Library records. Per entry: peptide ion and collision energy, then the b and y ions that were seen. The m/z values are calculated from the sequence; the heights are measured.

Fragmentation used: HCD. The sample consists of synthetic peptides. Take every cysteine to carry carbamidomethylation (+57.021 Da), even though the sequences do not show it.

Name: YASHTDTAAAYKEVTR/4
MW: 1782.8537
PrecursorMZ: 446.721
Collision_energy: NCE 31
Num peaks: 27
175.12 25 y1
235.11 9 b2
276.17 10 y2
316.69 19 y5^2
338.14 4 b6^2
375.24 30 y3
398.22 24 y6^2
433.74 22 y7^2
459.20 3 b4
469.26 33 y8^2
488.25 58 y13^3
504.28 100 y4
504.78 12 y9^2
517.26 37 y14^3
540.94 49 y15^3
555.30 17 y10^2
612.81 19 y11^2
632.37 65 y5
663.34 47 y12^2
731.87 6 y13^2
776.32 5 b7
795.44 35 y6
866.47 24 y7
918.40 6 b9
937.51 12 y8
989.43 6 b10
1008.55 4 y9

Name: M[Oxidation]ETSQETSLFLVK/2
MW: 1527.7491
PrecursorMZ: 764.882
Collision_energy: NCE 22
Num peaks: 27
147.11 27 y1
246.18 29 y2
277.09 100 b2
359.27 34 y3
378.13 48 b3
465.16 13 b4
506.33 33 y4
532.80 3 y9^2
576.32 1 y10^2
593.22 15 b5
619.42 10 y5
626.84 8 y11^2
691.36 1 y12^2
706.45 25 y6
722.27 21 b6
807.50 49 y7
823.31 8 b7
910.35 1 b8
936.54 55 y8
1023.43 9 b9
1064.60 37 y9
1151.63 78 y10
1170.50 14 b10
1252.68 91 y11
1283.58 12 b11
1381.72 6 y12
1382.65 16 b12

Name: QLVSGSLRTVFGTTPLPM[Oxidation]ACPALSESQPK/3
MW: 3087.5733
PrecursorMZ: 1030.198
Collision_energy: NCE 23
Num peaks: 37
147.11 1 y1
242.15 6 b2
244.17 7 y2
341.22 3 b3
372.22 1 y3
428.25 2 b4
459.26 2 y4
478.76 3 y9^2
558.77 2 y10^2
588.30 2 y5
667.81 1 y12^2
673.88 1 b13^2
675.33 6 y6
716.33 100 y13^2
724.40 3 b14^2
772.93 2 b15^2
788.41 2 y7
821.40 23 y15^2
829.47 4 b16^2
871.93 4 y16^2
951.51 2 b18^2
956.50 22 y9
1041.61 3 b10
1067.05 2 b20^2
1116.54 8 y10
1187.57 11 y11
1202.60 20 y22^2
1302.66 2 y24^2
1334.61 3 y12
1346.74 4 b13
1374.69 6 y26^2
1424.22 4 y27^2
1431.66 34 y13
1447.79 24 b14
1544.74 1 y14
1641.80 5 y15
1657.93 23 b16

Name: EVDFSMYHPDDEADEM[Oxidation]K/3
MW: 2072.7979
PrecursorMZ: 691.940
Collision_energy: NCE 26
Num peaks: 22
147.11 2 y1
229.12 10 b2
294.15 5 y2
344.15 3 b3
423.19 3 y3
491.21 2 b4
533.21 5 y9^2
538.22 1 y4
601.74 13 y10^2
609.25 2 y5
683.27 18 y11^2
738.30 2 y6
748.79 30 y12^2
792.30 100 y13^2
853.32 2 y7
865.84 25 y14^2
923.35 57 y15^2
968.35 1 y8
972.88 2 y16^2
1065.40 23 y9
1202.46 2 y10
1365.53 1 y11

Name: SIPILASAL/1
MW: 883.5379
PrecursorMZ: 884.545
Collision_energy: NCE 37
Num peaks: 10
132.10 11 y1
201.12 43 b2
203.14 15 y2
290.17 11 y3
298.18 100 b3
361.21 4 y4
411.26 45 b4
474.29 4 y5
524.34 4 b5
684.43 7 y7

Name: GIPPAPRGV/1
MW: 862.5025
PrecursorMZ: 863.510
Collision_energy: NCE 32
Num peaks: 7
268.17 8 b3
428.26 34 y4
436.26 5 b5
596.35 6 y6
689.41 32 b7
693.40 100 y7
746.43 8 b8

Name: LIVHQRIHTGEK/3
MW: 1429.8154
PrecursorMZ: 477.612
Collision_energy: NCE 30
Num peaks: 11
147.11 13 y1
227.18 18 b2
333.18 4 y3
434.22 6 y4
484.77 12 y8^2
553.30 48 y9^2
571.28 3 y5
602.83 100 y10^2
642.86 7 b11^2
659.37 26 y11^2
968.53 3 y8

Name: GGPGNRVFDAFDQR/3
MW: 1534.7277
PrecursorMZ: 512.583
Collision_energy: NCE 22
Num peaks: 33
115.05 13 b2
175.12 3 y1
209.61 1 y3^2
212.10 7 b3
269.12 12 b4
270.14 4 b6^2
283.14 18 y4^2
303.18 89 y2
318.66 11 y5^2
319.67 24 b7^2
376.17 5 y6^2
383.17 1 b5
393.21 36 b8^2
418.20 44 y3
449.71 11 y7^2
450.72 28 b9^2
486.24 35 b10^2
539.27 9 b6
559.77 9 b11^2
565.27 71 y4
577.29 13 y9^2
617.29 16 b12^2
634.31 38 y10^2
636.31 50 y5
638.34 24 b7
662.82 100 y11^2
711.35 92 y12^2
751.34 72 y6
785.41 9 b8
898.41 33 y7
900.43 14 b9
971.47 11 b10
997.47 1 y8

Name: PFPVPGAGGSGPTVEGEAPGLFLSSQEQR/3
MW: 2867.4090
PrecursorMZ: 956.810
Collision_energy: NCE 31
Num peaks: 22
175.12 14 y1
245.13 17 b2
303.18 7 y2
342.18 12 b3
441.25 33 b4
631.33 26 y11^2
647.31 15 y5
666.36 5 b7
666.85 4 y12^2
734.34 40 y6
847.43 22 y7
867.44 4 b10
924.46 17 b11
924.46 17 y17^2
994.50 40 y8
1122.56 12 b13
1164.60 14 y10
1221.63 14 b14
1261.65 100 y11
1332.69 5 y12
1350.67 4 b15
1607.77 6 b18

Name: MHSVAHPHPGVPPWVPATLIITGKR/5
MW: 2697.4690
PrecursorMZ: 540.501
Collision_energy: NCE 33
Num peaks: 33
175.12 12 y1
269.11 16 b2
287.69 3 y5^2
303.21 2 y2
344.23 3 y6^2
356.14 3 b3
357.23 32 y10^3
360.24 8 y3
384.19 8 b11^3
416.54 3 b12^3
449.21 6 b8^2
451.30 11 y8^2
461.28 25 y4
486.81 8 y9^2
516.98 3 y14^3
526.24 20 b5
526.25 20 b10^2
535.34 100 y10^2
574.37 42 y5
575.78 88 b11^2
576.29 67 b16^3
584.87 6 y11^2
624.31 15 b12^2
663.30 8 b6
672.84 6 b13^2
687.45 28 y6
765.87 16 b14^2
800.54 11 y7
897.41 9 b8
901.58 21 y8
972.62 12 y9
1069.67 8 y10
1150.56 21 b11

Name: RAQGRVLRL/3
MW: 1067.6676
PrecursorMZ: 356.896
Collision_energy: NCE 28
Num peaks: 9
132.10 100 y1
228.15 29 b2
285.17 59 b5^2
288.20 50 y2
356.20 46 b3
391.24 43 b7^2
401.29 83 y3
456.79 70 y8^2
500.36 65 y4

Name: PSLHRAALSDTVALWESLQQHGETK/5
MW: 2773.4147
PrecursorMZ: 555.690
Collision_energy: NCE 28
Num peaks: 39
147.11 4 y1
185.09 2 b2
248.16 13 y2
367.21 2 b7^2
383.87 5 b11^3
414.20 2 y7^2
416.89 1 b12^3
423.75 4 b8^2
434.22 8 y4
435.24 3 b4
440.57 1 b13^3
448.22 9 y11^3
467.27 3 b9^2
470.75 6 y8^2
485.91 5 y12^3
514.26 30 y9^2
524.78 36 b10^2
540.29 2 b15^3
571.28 12 y5
575.30 100 b11^2
576.30 20 y15^3
578.78 49 y10^2
591.34 1 b5
624.84 51 b12^2
660.36 85 b13^2
662.37 2 b6
671.82 85 y11^2
699.34 5 y6
716.90 16 b14^2
728.36 26 y12^2
733.41 3 b7
763.88 26 y13^2
827.40 5 y7
846.49 2 b8
940.48 3 y8
1027.52 9 y9
1048.55 2 b10
1149.60 3 b11
1156.56 5 y10